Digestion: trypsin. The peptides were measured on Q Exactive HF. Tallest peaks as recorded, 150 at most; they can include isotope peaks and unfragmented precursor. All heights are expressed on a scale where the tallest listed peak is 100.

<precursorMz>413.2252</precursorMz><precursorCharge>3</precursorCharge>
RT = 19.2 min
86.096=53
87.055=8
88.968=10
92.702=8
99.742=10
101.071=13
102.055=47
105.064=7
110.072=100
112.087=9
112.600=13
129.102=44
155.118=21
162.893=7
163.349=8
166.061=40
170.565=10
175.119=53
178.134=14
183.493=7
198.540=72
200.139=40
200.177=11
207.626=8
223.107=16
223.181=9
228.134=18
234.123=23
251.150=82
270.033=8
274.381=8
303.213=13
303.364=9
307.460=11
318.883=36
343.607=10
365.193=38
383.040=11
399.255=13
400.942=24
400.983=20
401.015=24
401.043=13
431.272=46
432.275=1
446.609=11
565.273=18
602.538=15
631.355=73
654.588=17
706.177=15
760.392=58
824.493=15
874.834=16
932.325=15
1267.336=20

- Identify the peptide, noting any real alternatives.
  LHNLEAEQKR [very high]

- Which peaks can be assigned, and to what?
  imm(L/I): 86.096
imm(N): 87.055
imm(Q): 101.071
imm(E): 102.055
imm(H): 110.072
imm(R-NH3): 112.087
y1: 175.119
y3-NH3++: 207.626
b2: 251.150
y2: 303.213
b3: 365.193
y3: 431.272
y3 isotope: 432.275
y5: 631.355
y6: 760.392

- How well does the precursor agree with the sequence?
  Since the calculated m/z is 413.2264, the error works out to -3.0 ppm.